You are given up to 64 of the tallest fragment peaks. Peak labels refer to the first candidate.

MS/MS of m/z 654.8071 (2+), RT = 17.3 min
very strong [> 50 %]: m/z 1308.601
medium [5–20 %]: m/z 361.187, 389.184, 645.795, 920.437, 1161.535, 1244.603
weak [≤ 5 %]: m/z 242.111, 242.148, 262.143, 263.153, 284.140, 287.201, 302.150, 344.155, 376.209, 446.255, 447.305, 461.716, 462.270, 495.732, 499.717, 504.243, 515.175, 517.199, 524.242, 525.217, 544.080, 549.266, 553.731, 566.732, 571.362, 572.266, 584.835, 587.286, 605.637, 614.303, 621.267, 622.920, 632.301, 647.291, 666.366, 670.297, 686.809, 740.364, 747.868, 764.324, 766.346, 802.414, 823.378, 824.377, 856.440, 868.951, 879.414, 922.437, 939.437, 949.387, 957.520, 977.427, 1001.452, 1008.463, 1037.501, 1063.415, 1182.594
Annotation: {"284.140": "b3-H2O", "302.150": "b3", "361.187": "a4", "389.184": "b4", "504.243": "y8^2", "524.242": "y9-NH3^2", "572.266": "y10-H2O^2", "645.795": "prec-H2O^2", "823.378": "y6", "856.440": "y7-CH4SO", "920.437": "y7", "1161.535": "y10", "1308.601": "prec"}
Top candidate: FPGSPWIM(+15.99)DSR - probable, 90%
PTMs: oxidation on M8; Molecular formula: C59H85N15O17S; Precursor error: +2.1 ppm; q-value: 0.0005; From protein: Intermembrane lipid transfer protein VPS13 (VPS13, Q07878); Taxon: Saccharomyces cerevisiae

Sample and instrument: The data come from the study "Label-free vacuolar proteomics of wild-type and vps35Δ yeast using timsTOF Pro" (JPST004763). The biological source of the sample is Saccharomyces cerevisiae. Conditions of this sample: strain: BY4741; material: isolated vacuoles; genotype: wild type; time: stationary phase. Peptides were produced with trypsin as the protease. The data come from timsTOF Pro.